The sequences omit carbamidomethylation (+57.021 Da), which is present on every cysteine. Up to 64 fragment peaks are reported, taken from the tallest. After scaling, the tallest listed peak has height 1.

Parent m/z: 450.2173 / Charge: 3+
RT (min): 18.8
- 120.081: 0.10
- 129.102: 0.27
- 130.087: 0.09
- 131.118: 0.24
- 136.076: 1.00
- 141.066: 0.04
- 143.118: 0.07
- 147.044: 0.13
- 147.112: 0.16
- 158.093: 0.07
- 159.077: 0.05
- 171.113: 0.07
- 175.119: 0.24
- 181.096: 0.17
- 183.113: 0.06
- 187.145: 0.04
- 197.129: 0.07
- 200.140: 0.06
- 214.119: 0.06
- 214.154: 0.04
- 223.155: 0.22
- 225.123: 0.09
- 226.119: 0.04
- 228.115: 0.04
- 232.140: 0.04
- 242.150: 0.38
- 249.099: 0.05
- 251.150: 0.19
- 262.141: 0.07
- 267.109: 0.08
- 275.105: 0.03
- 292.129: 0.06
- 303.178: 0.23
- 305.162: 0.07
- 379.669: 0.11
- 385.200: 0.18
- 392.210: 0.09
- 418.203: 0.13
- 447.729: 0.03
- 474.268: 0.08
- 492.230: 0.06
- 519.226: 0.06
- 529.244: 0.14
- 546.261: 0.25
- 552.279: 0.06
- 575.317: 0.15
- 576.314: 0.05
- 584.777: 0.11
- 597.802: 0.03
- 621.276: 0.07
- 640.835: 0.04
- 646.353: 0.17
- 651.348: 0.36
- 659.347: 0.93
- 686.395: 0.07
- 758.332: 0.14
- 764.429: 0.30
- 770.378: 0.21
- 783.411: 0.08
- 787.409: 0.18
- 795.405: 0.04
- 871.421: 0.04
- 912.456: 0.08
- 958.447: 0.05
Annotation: 136.076 is imm. Y | 129.102 is y1-18 | 147.112 is y1 | 758.332 is y6 | 379.669 is y6^2 | 584.777 is y10-17^2 | 130.087 is y1-17 | 262.141 is y2 | 621.276 is y5 | 292.129 is b2 | 492.230 is y4 | 871.421 is y7 | 275.105 is b2-17
Best hit: YQVSIHETEDK (almost certain, 99%)
PTMs: none; Theoretical neutral mass: 1347.6307 Da; Explained intensity: 25%; Bond coverage: 7 of 10; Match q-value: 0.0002; Neutral mass: 1347.630 Da

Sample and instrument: Proteolysis was carried out with trypsin. Instrument of acquisition: Q Exactive HF.